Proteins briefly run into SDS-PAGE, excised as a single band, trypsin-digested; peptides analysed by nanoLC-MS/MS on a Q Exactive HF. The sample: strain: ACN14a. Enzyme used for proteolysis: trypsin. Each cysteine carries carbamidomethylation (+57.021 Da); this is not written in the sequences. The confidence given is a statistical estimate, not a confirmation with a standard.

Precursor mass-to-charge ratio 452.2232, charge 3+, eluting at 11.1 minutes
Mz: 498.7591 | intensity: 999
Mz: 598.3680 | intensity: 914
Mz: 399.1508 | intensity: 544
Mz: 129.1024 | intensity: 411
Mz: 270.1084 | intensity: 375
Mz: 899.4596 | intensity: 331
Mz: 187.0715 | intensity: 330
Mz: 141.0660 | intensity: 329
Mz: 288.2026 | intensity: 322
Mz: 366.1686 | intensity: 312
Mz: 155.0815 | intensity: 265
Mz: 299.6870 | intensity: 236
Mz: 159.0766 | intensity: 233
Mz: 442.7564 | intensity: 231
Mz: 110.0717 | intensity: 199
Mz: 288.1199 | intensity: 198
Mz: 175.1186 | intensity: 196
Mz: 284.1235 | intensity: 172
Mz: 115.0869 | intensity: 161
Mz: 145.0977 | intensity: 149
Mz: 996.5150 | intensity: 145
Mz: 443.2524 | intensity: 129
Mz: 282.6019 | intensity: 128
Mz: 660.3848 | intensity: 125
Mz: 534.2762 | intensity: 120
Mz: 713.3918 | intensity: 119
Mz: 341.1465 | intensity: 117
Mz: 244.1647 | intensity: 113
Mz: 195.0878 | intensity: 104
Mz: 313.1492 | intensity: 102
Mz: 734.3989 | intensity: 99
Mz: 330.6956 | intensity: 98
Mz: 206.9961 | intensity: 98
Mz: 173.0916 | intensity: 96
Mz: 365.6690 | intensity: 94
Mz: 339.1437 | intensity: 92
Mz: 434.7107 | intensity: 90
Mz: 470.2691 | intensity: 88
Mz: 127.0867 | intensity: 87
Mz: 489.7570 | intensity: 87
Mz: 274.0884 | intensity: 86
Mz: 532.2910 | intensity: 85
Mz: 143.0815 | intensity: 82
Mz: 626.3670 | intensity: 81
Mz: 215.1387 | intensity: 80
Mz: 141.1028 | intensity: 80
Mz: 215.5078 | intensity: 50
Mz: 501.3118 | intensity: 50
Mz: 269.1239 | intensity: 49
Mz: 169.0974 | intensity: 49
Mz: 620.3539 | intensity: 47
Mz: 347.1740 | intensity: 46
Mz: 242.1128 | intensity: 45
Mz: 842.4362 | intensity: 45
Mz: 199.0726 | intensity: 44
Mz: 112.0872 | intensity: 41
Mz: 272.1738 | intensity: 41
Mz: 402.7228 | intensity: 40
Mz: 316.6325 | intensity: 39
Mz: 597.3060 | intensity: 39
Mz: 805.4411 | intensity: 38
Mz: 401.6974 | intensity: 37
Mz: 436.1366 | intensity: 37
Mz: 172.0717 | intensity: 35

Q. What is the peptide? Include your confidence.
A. {"ADTAPGEDPTRPK": "99%"}

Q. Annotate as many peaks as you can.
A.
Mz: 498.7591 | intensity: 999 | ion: y9++
Mz: 598.3680 | intensity: 914 | ion: y5
Mz: 399.1508 | intensity: 544 | ion: int PGED
Mz: 129.1024 | intensity: 411 | ion: y1-H2O
Mz: 270.1084 | intensity: 375 | ion: b3-H2O
Mz: 899.4596 | intensity: 331 | ion: y8
Mz: 187.0715 | intensity: 330 | ion: b2
Mz: 141.0660 | intensity: 329 | ion: none
Mz: 288.2026 | intensity: 322 | ion: none
Mz: 366.1686 | intensity: 312 | ion: none
Mz: 155.0815 | intensity: 265 | ion: int PG
Mz: 299.6870 | intensity: 236 | ion: y5++
Mz: 159.0766 | intensity: 233 | ion: a2
Mz: 442.7564 | intensity: 231 | ion: none
Mz: 110.0717 | intensity: 199 | ion: none
Mz: 288.1199 | intensity: 198 | ion: b3
Mz: 175.1186 | intensity: 196 | ion: none
Mz: 284.1235 | intensity: 172 | ion: int PGE
Mz: 115.0869 | intensity: 161 | ion: none
Mz: 145.0977 | intensity: 149 | ion: int TA-CO
Mz: 996.5150 | intensity: 145 | ion: y9
Mz: 443.2524 | intensity: 129 | ion: none
Mz: 282.6019 | intensity: 128 | ion: none
Mz: 660.3848 | intensity: 125 | ion: none
Mz: 534.2762 | intensity: 120 | ion: y10++
Mz: 713.3918 | intensity: 119 | ion: y6
Mz: 341.1465 | intensity: 117 | ion: b4-H2O
Mz: 244.1647 | intensity: 113 | ion: y2
Mz: 195.0878 | intensity: 104 | ion: none
Mz: 313.1492 | intensity: 102 | ion: none
Mz: 734.3989 | intensity: 99 | ion: none
Mz: 330.6956 | intensity: 98 | ion: none
Mz: 206.9961 | intensity: 98 | ion: none
Mz: 173.0916 | intensity: 96 | ion: int TA
Mz: 365.6690 | intensity: 94 | ion: none
Mz: 339.1437 | intensity: 92 | ion: none
Mz: 434.7107 | intensity: 90 | ion: none
Mz: 470.2691 | intensity: 88 | ion: none
Mz: 127.0867 | intensity: 87 | ion: int PG-CO
Mz: 489.7570 | intensity: 87 | ion: y9-H2O++
Mz: 274.0884 | intensity: 86 | ion: none
Mz: 532.2910 | intensity: 85 | ion: none
Mz: 143.0815 | intensity: 82 | ion: none
Mz: 626.3670 | intensity: 81 | ion: none
Mz: 215.1387 | intensity: 80 | ion: none
Mz: 141.1028 | intensity: 80 | ion: int AP-CO
Mz: 215.5078 | intensity: 50 | ion: none
Mz: 501.3118 | intensity: 50 | ion: y4
Mz: 269.1239 | intensity: 49 | ion: none
Mz: 169.0974 | intensity: 49 | ion: int AP
Mz: 620.3539 | intensity: 47 | ion: none
Mz: 347.1740 | intensity: 46 | ion: none
Mz: 242.1128 | intensity: 45 | ion: none
Mz: 842.4362 | intensity: 45 | ion: y7
Mz: 199.0726 | intensity: 44 | ion: none
Mz: 112.0872 | intensity: 41 | ion: imm R-NH3
Mz: 272.1738 | intensity: 41 | ion: none
Mz: 402.7228 | intensity: 40 | ion: none
Mz: 316.6325 | intensity: 39 | ion: none
Mz: 597.3060 | intensity: 39 | ion: none
Mz: 805.4411 | intensity: 38 | ion: none
Mz: 401.6974 | intensity: 37 | ion: none
Mz: 436.1366 | intensity: 37 | ion: none
Mz: 172.0717 | intensity: 35 | ion: none